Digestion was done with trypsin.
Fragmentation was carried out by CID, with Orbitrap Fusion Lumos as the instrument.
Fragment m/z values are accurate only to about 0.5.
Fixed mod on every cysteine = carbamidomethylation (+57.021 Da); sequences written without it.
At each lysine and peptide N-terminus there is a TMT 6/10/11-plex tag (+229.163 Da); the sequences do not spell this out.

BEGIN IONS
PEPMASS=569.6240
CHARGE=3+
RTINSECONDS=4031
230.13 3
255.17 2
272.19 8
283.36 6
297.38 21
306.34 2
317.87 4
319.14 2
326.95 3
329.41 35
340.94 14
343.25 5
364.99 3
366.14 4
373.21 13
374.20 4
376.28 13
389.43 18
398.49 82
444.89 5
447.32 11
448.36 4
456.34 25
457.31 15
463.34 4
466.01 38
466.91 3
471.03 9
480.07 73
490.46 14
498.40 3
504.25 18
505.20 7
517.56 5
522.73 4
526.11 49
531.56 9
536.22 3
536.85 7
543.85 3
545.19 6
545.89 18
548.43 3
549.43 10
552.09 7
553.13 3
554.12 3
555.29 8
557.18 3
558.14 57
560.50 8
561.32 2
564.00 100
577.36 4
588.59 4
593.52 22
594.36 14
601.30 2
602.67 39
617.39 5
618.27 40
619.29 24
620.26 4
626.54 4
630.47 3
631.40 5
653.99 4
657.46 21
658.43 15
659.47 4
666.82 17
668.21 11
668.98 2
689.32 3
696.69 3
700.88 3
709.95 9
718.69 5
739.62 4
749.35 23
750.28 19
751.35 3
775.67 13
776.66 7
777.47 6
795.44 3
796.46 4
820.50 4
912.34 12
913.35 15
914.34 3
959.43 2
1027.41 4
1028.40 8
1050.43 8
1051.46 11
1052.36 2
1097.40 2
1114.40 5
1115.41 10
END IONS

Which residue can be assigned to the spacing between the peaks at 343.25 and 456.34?
The peaks are 113.09 apart, matching leucine or isoleucine (L/I) with residue mass 113.08.

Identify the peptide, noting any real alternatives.
LLHSDYMNMTPR (high, 99%)

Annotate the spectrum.
272.19  y(2) +PR
373.21  y(3) +T
504.25  y(4) +M
618.27  y(5) +N
749.35  y(6) +M
912.34  y(7) +Y
1027.41  y(8) +D
1114.40  y(9) +S
558.14  y(9)(2+)
343.25  b(1) +L
456.34  b(2) +L
297.38  b(3)(2+) +H
340.94  b(4)(2+) +S
795.44  b(5) +D
398.49  b(5)(2+)
480.07  b(6)(2+) +Y
602.67  b(8)(2+) +MN
668.21  b(9)(2+) +M
255.17  y(2)-NH3
601.30  y(5)-NH3
593.52  b(3) or b(8)-H2O(2+)
564.00  parent-H2O(3+)
374.20  y(3) 13C

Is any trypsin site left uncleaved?
Zero missed sites.

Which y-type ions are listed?
y2, y3, y4, y5, y6, y7, y8 and y9.

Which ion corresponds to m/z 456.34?
m/z 456.34 = b(2); the first 2 residues (LL), charge 1+.